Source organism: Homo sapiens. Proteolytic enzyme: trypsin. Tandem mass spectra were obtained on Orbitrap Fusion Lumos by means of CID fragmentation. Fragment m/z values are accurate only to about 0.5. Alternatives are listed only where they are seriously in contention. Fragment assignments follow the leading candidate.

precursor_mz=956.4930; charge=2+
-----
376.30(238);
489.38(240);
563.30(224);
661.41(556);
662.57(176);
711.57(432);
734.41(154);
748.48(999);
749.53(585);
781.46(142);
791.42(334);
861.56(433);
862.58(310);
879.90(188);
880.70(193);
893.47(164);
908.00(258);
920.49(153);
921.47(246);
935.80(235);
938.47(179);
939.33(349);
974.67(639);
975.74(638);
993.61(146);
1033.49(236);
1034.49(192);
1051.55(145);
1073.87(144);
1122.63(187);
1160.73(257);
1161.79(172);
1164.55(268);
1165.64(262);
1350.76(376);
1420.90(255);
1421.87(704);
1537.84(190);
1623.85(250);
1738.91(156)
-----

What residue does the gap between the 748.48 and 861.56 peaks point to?
A difference of 113.08 is observed; it matches leucine or isoleucine (L/I), residue mass 113.08.

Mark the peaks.
376.30 y1, 489.38 y2, 661.41 y4, 734.41 b6-H2O, 748.48 y5, 749.53 y5+i, 791.42 y12^2, 861.56 y6, 920.49 b8-H2O, 938.47 b8, 974.67 y7, 1033.49 b9-H2O, 1034.49 b9-H2O+i, 1051.55 b9, 1073.87 y8, 1160.73 y9, 1161.79 y9+i, 1164.55 b10, 1420.90 y11

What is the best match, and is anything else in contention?
EMAC[Carbamidomethyl]PYSVLISGDIK[TMT6plex]
Posterior probability: 99%

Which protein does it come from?
Protein FAM98B (FAM98B, Q52LJ0), residues 90 to 104.